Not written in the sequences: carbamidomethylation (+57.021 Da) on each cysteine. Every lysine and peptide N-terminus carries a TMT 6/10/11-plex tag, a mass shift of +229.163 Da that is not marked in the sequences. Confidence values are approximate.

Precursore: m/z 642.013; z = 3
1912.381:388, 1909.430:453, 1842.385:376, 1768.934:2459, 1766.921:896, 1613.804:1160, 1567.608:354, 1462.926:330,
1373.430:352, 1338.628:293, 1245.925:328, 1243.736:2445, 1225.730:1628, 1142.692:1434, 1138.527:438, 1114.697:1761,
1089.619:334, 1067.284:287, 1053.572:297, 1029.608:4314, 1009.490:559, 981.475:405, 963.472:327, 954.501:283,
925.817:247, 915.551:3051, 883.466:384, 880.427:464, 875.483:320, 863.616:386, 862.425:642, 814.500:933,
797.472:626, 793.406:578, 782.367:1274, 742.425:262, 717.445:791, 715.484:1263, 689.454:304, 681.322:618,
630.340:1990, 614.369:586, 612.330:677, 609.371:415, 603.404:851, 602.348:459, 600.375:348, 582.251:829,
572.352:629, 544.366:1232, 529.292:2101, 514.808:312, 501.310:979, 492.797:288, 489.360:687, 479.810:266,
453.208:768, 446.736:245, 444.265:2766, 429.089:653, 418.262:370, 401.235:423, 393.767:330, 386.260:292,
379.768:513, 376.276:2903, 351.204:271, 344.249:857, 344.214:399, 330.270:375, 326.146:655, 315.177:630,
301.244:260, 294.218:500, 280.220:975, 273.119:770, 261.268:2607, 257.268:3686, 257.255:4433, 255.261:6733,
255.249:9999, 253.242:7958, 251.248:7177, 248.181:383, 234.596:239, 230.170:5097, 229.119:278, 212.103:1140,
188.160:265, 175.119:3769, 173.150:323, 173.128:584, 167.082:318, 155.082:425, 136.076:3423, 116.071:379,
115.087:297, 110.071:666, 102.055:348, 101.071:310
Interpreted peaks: 376.276 (y1), 489.360 (y2), 603.404 (y3), 717.445 (y4), 814.500 (y5), 344.214 (b1), 401.235 (b2), 529.292 (b3), 630.340 (b4), 793.406 (b5), 880.427 (b6), 981.475 (b7), 797.472 (y5-NH3), 612.330 (b4-H2O), 862.425 (b6-H2O), 963.472 (b7-H2O), 602.348 (a4), 101.071 (Imm-Q), 102.055 (Imm-E), 136.076 (Imm-Y), 230.170 (cleaved tag)
Matches:
  NGQTYSTEPNNLK (0.90)
Mods: only the fixed ones
Elemental formula: C77[13C]8H136N20[15N]2O28
Monoisotopic mass: 1923.0104 Da
Taxon: Cyprinodon variegatus
Order taken from the database: none

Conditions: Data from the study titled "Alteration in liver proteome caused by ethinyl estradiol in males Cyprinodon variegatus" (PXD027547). This one is from Cyprinodon variegatus. The enzyme used for digestion was trypsin. The experiment used LTQ Orbitrap Elite as its mass spectrometer.